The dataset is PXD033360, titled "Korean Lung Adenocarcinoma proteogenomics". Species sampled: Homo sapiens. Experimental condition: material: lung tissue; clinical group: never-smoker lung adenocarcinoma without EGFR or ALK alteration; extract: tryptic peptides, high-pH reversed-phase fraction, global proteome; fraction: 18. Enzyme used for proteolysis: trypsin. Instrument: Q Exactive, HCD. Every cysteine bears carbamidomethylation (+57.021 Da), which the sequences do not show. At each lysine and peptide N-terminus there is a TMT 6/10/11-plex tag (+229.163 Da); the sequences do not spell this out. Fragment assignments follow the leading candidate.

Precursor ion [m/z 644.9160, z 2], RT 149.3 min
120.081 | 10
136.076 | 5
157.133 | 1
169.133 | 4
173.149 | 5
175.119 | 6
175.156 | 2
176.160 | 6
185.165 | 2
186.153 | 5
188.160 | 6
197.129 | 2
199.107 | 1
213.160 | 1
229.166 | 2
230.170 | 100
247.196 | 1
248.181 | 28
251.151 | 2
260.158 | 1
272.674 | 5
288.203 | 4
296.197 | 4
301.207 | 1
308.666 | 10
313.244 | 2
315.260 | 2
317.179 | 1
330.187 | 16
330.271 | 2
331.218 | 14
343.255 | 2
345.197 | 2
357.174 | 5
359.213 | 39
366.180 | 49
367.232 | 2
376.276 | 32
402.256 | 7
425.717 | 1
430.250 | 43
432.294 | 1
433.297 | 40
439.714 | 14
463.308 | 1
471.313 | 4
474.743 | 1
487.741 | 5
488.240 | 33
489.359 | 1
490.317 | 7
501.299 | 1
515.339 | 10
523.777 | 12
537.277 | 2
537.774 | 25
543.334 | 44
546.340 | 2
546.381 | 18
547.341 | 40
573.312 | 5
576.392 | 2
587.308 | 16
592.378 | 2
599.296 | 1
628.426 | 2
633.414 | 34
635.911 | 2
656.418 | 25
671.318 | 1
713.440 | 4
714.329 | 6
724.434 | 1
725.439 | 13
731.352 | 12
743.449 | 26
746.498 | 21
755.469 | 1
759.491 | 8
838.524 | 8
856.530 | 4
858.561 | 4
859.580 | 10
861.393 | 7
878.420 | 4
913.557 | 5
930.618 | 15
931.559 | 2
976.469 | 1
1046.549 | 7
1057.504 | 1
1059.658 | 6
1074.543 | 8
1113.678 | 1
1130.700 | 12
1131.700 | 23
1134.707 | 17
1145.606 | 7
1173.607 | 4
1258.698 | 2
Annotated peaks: 230.170 [whole tag], 331.218 [a1], 359.213 [b1], 376.276 [y1], 402.256 [a2], 430.250 [b2], 433.297 [y2], 515.339 [a3], 543.334 [b3], 546.381 [y3], 628.426 [a4], 633.414 [y4], 635.911 [parent-H2O²⁺], 656.418 [b4], 725.439 [b5-H2O], 743.449 [b5], 746.498 [y5], 838.524 [b6-H2O], 856.530 [b6], 859.580 [y6], 913.557 [b7], 930.618 [y7]
Proposed peptides:
* EALLSIGK | almost certain
Modified residues: only the fixed ones; Monoisotopic mass: 1287.8168 Da; Precursor error: +0.5 ppm; Share of listed intensity explained: 50%; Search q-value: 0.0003; Precursor neutral mass: 1287.817 Da